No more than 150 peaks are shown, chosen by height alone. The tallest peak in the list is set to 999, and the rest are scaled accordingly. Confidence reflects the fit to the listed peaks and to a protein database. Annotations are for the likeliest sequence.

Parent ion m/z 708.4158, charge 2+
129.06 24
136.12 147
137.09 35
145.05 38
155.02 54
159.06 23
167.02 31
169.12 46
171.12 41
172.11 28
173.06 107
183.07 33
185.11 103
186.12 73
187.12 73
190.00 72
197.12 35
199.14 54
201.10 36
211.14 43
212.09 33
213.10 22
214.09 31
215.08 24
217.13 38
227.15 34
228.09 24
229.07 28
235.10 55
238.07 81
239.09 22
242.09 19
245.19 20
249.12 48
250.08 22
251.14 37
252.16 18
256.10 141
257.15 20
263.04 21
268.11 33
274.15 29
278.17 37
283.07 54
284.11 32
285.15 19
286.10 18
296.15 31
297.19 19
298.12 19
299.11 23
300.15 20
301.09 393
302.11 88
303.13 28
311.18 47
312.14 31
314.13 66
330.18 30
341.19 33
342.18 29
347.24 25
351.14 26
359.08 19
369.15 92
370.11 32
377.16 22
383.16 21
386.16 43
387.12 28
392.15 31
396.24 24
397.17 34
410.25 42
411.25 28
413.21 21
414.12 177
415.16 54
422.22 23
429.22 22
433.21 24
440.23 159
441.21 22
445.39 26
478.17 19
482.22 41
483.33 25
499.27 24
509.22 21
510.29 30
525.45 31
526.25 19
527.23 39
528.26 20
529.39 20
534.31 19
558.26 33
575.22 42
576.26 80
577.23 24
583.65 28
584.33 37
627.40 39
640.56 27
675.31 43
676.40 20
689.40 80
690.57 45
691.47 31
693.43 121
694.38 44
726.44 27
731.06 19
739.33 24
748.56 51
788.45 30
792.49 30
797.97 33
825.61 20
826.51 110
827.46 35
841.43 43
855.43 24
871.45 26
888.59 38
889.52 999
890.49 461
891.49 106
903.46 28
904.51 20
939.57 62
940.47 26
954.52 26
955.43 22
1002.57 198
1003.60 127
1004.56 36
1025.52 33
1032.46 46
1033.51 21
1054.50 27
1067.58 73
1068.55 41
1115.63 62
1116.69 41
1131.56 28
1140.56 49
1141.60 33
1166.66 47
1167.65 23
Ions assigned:
  145.05 a(2)+
  155.02 b(2)-H2O+
  173.06 b(2)+
  185.11 y(1)+
  283.07 b(3)-H2O+
  301.09 b(3)+
  383.16 y(3)+
  386.16 a(4)+
  396.24 b(4)-H2O+
  397.17 b(4)-NH3+
  414.12 b(4)+
  415.16 b(4)+ isotope
  482.22 y(4)+
  499.27 a(5)+
  509.22 b(5)-H2O+
  510.29 b(5)-NH3+
  527.23 b(5)+
  693.43 y(6)+
  694.38 y(6)+ isotope
  889.52 y(8)+
  890.49 y(8)+ isotope
  1002.57 y(9)+
  1003.60 y(9)+ isotope
Best candidate: DGQILPVPNVVVR[Label:13C(6)15N(4)] 0.99
Mods: a heavy SILAC label on R13 | Protein match: Protein RCC2 (RCC2, Q9P258) | Position in protein: 321-333 | Protein's organism: Homo sapiens | Order not shown by the fragments: D1-G2, P6-V7, P8-N9

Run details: Origin (species): Homo sapiens. Data acquired on Orbitrap Fusion. Fragments were measured at unit resolution, so match them within 0.5 m/z.